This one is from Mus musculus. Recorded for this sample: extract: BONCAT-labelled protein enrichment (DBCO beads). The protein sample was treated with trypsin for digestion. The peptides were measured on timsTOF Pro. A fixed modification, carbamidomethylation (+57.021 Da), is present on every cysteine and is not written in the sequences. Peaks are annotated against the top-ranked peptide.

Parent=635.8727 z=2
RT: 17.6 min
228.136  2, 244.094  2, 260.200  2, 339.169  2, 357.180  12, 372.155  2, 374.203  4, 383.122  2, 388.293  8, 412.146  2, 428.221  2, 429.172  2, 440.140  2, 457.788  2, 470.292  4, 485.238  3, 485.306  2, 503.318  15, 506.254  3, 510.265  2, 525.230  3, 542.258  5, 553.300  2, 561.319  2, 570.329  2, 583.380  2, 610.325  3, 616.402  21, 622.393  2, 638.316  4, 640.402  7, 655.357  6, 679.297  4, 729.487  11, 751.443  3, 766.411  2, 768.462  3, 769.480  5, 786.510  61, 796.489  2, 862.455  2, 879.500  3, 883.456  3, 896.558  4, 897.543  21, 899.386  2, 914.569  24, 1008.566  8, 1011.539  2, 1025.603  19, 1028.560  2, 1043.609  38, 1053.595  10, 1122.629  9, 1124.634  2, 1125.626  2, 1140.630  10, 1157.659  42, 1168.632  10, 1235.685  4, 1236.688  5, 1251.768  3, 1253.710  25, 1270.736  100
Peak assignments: 260.200 (y2) | 388.293 (y3) | 503.318 (y4) | 616.402 (y5) | 729.487 (y6) | 786.510 (y7) | 914.569 (y8) | 457.788 (y8²⁺) | 1043.609 (y9) | 1157.659 (y10) | 228.136 (b2) | 357.180 (b3) | 485.238 (b4) | 542.258 (b5) | 883.456 (b8) | 1011.539 (b9) | 1124.634 (b10) | 485.306 (y4-H2O) | 769.480 (y7-NH3) | 896.558 (y8-H2O) | 897.543 (y8-NH3) | 1025.603 (y9-H2O) | 1140.630 (y10-NH3) | 570.329 (y10-H2O²⁺) | 339.169 (b3-H2O) | 525.230 (b5-NH3) | 638.316 (b6-NH3) | 1270.736 (parent) | 244.094 (int(NE)) | 372.155 (int(NEQ)) | 429.172 (int(NEQG))
Proposed sequence: LNEQGLLDKLK
Probability correct: 99%
Not ruled out: none
Mods: none | Theoretical neutral mass: 1269.7293 Da | Precursor mass error: +1.3 ppm | Intensity explained: 75% | Neutral mass: 1269.731 Da